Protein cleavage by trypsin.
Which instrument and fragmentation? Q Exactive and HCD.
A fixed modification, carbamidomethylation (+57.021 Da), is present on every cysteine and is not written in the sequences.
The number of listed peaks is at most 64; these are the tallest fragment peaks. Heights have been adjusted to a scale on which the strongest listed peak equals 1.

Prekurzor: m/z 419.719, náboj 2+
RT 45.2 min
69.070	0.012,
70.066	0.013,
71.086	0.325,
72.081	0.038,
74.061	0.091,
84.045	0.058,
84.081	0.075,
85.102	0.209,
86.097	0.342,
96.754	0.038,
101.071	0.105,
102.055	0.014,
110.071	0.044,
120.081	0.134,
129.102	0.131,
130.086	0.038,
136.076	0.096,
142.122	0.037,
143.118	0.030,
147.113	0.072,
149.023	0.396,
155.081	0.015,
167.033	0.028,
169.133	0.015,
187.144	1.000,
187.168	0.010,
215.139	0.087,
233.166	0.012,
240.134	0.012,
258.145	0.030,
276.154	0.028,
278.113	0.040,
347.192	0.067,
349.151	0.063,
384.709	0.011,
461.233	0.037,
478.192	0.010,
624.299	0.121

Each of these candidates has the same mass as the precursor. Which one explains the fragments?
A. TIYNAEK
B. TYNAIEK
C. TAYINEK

A. In terms of matched b and y ions, the counts are 6 for A, 2 for B and 2 for C.

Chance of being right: 99%
Annotation:
147.113	y1
276.154	y2
347.192	y3
461.233	y4
624.299	y5
215.139	b2
129.102	y1-H2O
130.086	y1-NH3
258.145	y2-H2O
74.061	a1
187.144	a2
278.113	YN internal
349.151	YNA internal
478.192	YNAE internal
84.045	E-H2O immonium
84.081	K-NH3 immonium
86.097	L/I immonium
102.055	E immonium
136.076	Y immonium